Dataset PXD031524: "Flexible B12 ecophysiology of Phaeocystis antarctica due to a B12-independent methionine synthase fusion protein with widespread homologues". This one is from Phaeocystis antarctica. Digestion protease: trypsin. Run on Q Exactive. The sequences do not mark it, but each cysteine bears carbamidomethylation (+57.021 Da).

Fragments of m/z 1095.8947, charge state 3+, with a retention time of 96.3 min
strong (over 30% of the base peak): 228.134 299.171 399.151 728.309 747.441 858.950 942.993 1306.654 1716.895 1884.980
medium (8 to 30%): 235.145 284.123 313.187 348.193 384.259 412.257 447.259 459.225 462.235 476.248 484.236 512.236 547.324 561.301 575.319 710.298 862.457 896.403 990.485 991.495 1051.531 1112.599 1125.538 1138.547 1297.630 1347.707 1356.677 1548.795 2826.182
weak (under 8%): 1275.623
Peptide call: VQAIYVPADDLTDPAPATTFSHLDATTVLSR
Conf.: 90%
Chemical formula: C146H229N37O49 | Calculated monoisotopic mass: 3284.6565 Da | Error: +1.8 ppm | Share of listed intensity explained: 71% | Bonds covered: 11 of 30 | Protein match: ATP synthase subunit beta (PANT1444_LOCUS20575, A0A7S0I4T9) | Position in protein: 324-354 | Organism: Phaeocystis antarctica | Measured neutral mass: 3284.662 Da | Specificity: one end was not made by the enzyme
Fragment annotation: y7 = 747.441 | y8 +D = 862.457 | y10 +HL = 1112.599 | y14 = 1548.795 | y16 +PA = 1716.895 | y16++ = 858.950 | y18 +PA = 1884.980 | y18++ = 942.993 | y25++ = 1306.654 | b2 +VQ = 228.134 | b3 +A = 299.171 | b4 +I = 412.257 | b5 +Y = 575.319 | y19-H2O++ = 991.495 | y25-H2O++ = 1297.630 | a4 = 384.259 | a5 = 547.324 | internal PAD = 284.123 | internal QAI = 313.187 | internal AIY = 348.193 | internal PADD = 399.151 | internal AIYV = 447.259 | internal QAIY = 476.248 | internal PADDL = 512.236